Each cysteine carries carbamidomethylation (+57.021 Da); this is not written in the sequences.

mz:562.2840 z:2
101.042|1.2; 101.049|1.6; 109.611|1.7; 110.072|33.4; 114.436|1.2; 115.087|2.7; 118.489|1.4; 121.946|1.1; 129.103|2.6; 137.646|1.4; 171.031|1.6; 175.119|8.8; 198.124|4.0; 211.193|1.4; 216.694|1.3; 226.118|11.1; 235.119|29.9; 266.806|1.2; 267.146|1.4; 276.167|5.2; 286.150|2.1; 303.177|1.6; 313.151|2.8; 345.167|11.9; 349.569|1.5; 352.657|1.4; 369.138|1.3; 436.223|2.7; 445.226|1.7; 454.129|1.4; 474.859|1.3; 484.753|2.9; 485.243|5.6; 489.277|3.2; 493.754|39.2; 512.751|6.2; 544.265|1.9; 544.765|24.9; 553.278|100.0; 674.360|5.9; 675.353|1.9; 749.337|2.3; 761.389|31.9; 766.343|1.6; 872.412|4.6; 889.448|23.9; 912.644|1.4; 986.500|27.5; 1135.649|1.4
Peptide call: HPQSGQSVQR
Est. probability: 99%
Could also be: nothing close
PTMs: none
Elemental formula: C45H74N18O16
Monoisotopic mass: 1122.5530 Da
Precursor error: +0.4 ppm
Share of listed intensity explained: 82%
Cleavages seen: 7 of 9
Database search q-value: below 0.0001
Organism: Marchantia polymorpha
Matched peaks: immonium H 110.072, y1 175.119, int. PQ-CO 198.124, int. PQ 226.118, b2 235.119, y2-NH3 286.150, y2 303.177, int. PQS 313.151, b3-H2O 345.167, b7-H2O++ 352.657, y8-H2O++ 436.223, y8++ 445.226, y9-H2O++ 484.753, y9-NH3++ 485.243, y4 489.277, y9++ 493.754, parent-H2O++ 553.278, y6 674.360, y7 761.389, y8 889.448, y9 986.500

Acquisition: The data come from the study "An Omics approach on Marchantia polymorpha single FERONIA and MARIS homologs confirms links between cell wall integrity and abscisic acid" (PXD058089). This sample is of Marchantia polymorpha origin. The sample: run type: fraction series; material: thallus with rhizoids; pooled conditions: Tak-1, Tak-2, Mpfer-1, Mpmri-1; extract: strong cation exchange fractionation; fraction: SCX fraction 8. Peptides were produced with trypsin as the protease. Mass spectrometer: Q Exactive Plus. Fragmentation method: HCD.